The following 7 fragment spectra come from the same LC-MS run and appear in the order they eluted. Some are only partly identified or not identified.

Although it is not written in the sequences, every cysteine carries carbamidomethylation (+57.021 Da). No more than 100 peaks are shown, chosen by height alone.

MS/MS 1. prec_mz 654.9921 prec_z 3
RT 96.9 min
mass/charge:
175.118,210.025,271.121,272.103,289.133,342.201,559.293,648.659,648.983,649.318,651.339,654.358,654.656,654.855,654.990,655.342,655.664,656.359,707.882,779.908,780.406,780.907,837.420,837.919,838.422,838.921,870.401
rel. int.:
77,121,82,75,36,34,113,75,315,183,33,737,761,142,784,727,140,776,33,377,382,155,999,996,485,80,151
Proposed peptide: CKDGSINLFRPDQNAAR with an M+1 precursor, 0.90
Elemental formula: C81H132N28O27S | Protein: Branched-chain-amino-acid aminotransferase (ilvE, Q88H54)
Peak labels:
837.420 → y15^2+
837.919 → y15^2+ isotope
654.990 → prec^3+ isotope
654.656 → prec^3+
838.422 → y15^2+ 2nd isotope
780.406 → y14^2+ isotope
779.908 → y14^2+
648.983 → prec-17^3+
649.318 → prec-17^3+ isotope
780.907 → y14^2+ 2nd isotope
559.293 → y5
271.121 → b2-18
838.921 → y15^2+ 3rd isotope
175.118 → y1
272.103 → b2-17
648.659 → prec-18^3+
289.133 → b2
651.339 → y11^2+
707.882 → y12^2+

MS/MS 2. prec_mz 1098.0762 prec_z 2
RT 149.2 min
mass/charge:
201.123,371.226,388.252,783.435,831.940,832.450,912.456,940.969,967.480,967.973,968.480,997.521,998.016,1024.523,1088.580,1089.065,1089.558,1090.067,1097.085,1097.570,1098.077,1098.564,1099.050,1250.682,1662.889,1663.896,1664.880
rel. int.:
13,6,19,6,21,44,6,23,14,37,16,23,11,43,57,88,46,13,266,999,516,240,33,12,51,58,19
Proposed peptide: SIIGCPSVEGVADRINHQIK with an M+2 precursor, 0.90
Elemental formula: C93H157N29O30S | Protein: Carbamoyltransferase (PP_4944, Q88D83)
Peak labels:
1663.896 → y15 isotope
1088.580 → prec-17^2+
1662.889 → y15
831.940 → y15^2+
388.252 → y3
967.480 → b18^2+
201.123 → b2
1250.682 → y11
371.226 → b4
783.435 → y14^2+

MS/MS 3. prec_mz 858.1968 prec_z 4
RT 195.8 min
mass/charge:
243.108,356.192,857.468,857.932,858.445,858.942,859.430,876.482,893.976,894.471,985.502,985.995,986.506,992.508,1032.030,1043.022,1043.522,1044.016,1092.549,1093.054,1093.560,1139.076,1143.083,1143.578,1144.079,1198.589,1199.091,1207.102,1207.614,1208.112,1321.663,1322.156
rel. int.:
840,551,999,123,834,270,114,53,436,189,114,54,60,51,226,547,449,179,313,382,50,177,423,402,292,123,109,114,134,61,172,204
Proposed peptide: NQLVALFTQQTVDSMSNVEAKEHLRQEALK with an M+2 precursor, 0.90
Elemental formula: C147H243N43O49S | Protein: Flagellar protein FliL (PP_5209, Q88CH2)
Peak labels:
243.108 → b2
356.192 → b3
1043.022 → y18^2+
1043.522 → y18^2+ isotope
1143.083 → y20^2+
1143.578 → y20^2+ isotope
1093.054 → y19^2+ isotope
1092.549 → y19^2+
1144.079 → y20^2+ 2nd isotope
1322.156 → y23^2+ isotope
1044.016 → y18^2+ 2nd isotope
1321.663 → y23^2+
1207.614 → y21^2+ isotope
1198.589 → y21-17^2+
1207.102 → y21^2+
985.502 → y17^2+
1199.091 → y21-17^2+ isotope
1208.112 → y21^2+ 2nd isotope
985.995 → y17^2+ isotope
876.482 → y15^2+
1093.560 → y19^2+ 2nd isotope

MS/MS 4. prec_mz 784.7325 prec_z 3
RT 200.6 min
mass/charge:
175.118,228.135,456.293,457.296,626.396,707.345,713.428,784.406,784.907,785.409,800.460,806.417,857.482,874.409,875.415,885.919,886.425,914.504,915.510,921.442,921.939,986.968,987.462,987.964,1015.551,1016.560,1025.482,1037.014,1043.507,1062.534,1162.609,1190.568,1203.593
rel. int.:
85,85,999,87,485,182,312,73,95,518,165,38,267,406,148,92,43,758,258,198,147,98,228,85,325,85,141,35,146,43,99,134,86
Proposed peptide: AGVGESQVDTVFFTGGSSGIPALR, 0.85 or something else, 0.15
Elemental formula: C103H162N28O35
Peak labels:
456.293 → y4
914.504 → y10
626.396 → y6
1015.551 → y11
713.428 → y7
857.482 → y9
915.510 → y10 isotope
800.460 → y8
1043.507 → b11
1025.482 → b11-18
1190.568 → b12
1162.609 → y12
457.296 → y4 isotope
175.118 → y1
228.135 → b3
1016.560 → y11 isotope

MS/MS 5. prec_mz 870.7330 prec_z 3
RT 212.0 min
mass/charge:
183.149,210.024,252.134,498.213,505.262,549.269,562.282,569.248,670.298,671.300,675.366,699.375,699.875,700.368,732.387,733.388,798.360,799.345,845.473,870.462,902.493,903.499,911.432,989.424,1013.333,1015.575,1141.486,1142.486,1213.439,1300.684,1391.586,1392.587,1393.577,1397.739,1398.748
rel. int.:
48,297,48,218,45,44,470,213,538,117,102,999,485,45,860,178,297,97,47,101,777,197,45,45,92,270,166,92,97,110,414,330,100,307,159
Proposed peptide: TAYNVGVDWPISYDDLQTAYCR with an M+3 precursor, 0.45 or TAYNVGVDWPLSYDDLQTAYCR with an M+3 precursor, 0.45
The I/L forms fit the peaks equally well.
Peak labels for the leading candidate:
670.298 → y5
1391.586 → y11
1392.587 → y11 isotope
798.360 → y6
498.213 → y3
569.248 → y4
1141.486 → y9
671.300 → y5 isotope
1142.486 → y9 isotope
911.432 → y7
989.424 → b9-17
549.269 → b5

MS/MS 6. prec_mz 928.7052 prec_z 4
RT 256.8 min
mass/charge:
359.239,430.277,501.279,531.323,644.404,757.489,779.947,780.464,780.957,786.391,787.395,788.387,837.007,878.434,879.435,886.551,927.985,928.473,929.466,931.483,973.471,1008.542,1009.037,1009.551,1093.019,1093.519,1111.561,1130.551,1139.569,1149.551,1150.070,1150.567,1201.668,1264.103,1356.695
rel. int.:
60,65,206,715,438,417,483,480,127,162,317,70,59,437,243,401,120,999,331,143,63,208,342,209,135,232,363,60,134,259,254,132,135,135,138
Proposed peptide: LDSDMSALSDLGSSTQQLWCGKDTN[+0.9840]IELLTAALR with an M+1 precursor, 0.40 or LDSDMSALSDLGSSTQQLWCGKDTNIELLTAALR with an M+2 precursor, 0.15 or something else, 0.45
The extra dalton could be deamidation or an isotope peak.
Peak labels for the leading candidate:
531.323 → y5
644.404 → y6
757.489 → y7
931.483 → y16^2+
430.277 → y4
359.239 → y3

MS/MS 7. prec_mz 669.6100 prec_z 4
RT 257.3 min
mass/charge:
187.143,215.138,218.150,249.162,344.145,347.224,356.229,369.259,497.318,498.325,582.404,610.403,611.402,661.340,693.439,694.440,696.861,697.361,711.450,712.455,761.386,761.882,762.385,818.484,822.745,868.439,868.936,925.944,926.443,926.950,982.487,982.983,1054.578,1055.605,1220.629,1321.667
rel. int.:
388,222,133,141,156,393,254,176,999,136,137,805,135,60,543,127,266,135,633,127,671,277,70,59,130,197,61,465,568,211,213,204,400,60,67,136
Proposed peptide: RLVQLTLDDVEATCELMDKLLAK with an M+1 precursor, 0.99
Elemental formula: C115H200N30O38S2 | Protein: DNA topoisomerase 4 subunit B (parE, Q88DB2)
Peak labels:
497.318 → b4
610.403 → b5
761.386 → y13^2+
711.450 → b6
926.443 → y16^2+ isotope
693.439 → b6-18
925.944 → y16^2+
1054.578 → b9
347.224 → b6-18^2+
187.143 → int. LT-28
761.882 → y13^2+ isotope
696.861 → y12^2+
356.229 → b6^2+
215.138 → int. LT
982.487 → y17^2+
926.950 → y16^2+ 2nd isotope
982.983 → y17^2+ isotope
868.439 → y15^2+
369.259 → b3
344.145 → int. LDD
249.162 → b4^2+
582.404 → a5
498.325 → b4 isotope
1321.667 → y11
697.361 → y12^2+ isotope
611.402 → b5 isotope
218.150 → y2
712.455 → b6 isotope
694.440 → b6-18 isotope
762.385 → y13^2+ 2nd isotope
1220.629 → y10
868.936 → y15^2+ isotope
661.340 → y11^2+
818.484 → y7

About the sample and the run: The biological material was derived from Pseudomonas putida KT2440. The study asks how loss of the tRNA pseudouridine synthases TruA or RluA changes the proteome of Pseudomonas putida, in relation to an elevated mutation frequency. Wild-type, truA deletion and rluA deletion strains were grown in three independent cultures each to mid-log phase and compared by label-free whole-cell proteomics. Experimental condition: strain: PaW85 (KT2440 isogenic); material: whole cells; genotype: truA deletion; medium: M9 glucose + casamino acids; time: mid-log phase. Protease for the digest: trypsin. Spectra were acquired on LTQ Orbitrap XL.